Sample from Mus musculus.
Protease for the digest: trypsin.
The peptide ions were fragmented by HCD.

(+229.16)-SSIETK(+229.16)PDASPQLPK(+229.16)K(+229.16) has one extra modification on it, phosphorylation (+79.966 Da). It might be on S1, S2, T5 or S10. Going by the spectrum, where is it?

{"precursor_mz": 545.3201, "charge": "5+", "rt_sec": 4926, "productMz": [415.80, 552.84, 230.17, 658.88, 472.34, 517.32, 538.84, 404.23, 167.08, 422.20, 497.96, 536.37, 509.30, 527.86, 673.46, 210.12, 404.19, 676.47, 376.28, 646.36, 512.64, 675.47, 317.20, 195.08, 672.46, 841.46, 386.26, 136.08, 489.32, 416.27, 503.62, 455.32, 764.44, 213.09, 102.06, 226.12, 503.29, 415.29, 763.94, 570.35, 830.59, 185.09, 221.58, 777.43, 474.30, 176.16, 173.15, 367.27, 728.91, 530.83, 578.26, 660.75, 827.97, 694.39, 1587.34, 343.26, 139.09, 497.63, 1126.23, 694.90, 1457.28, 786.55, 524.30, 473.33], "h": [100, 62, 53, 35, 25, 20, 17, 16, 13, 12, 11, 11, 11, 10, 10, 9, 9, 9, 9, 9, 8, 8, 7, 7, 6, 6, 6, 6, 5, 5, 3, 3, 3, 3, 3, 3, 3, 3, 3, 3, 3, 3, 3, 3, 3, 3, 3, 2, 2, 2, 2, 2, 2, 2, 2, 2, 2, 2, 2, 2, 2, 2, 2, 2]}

The position is S10, as in (+229.16)-SSIETK(+229.16)PDAS(+79.97)PQLPK(+229.16)K(+229.16). Judged by b_6^2 at 552.84 and b_8^2 at 658.88, the fit is to S10 and not to T5. What is seen for b_3 at 517.32, b_6^2 at 552.84 and b_8^2 at 658.88 fits S10 and does not fit S2. There is a fit between b_3 at 517.32, b_6^2 at 552.84 and b_8^2 at 658.88 and S10, and none between b_3 at 517.32, b_6^2 at 552.84 and b_8^2 at 658.88 and S1.

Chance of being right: 0.99
Identified fragments:
y_3^2 415.80
b_6^2 552.84
intact tag 230.17
b_8^2 658.88
y_4^2 472.34
b_3 517.32
b_2 404.23
y_5^2 536.37
y_5-NH3^2 527.86
y_1 376.28
b_4 646.36
b_1 317.20
b_12-H3PO4^2 841.46
a_3 489.32
K(+229.16)P internal 455.32
PD internal 213.09
E immonium 102.06
PQ internal 226.12
K(+229.16)PD internal 570.35
y_3 830.59
PD-CO internal 185.09
b_11-H3PO4^2 777.43
y_2^2 367.27
b_10-H3PO4^2 728.91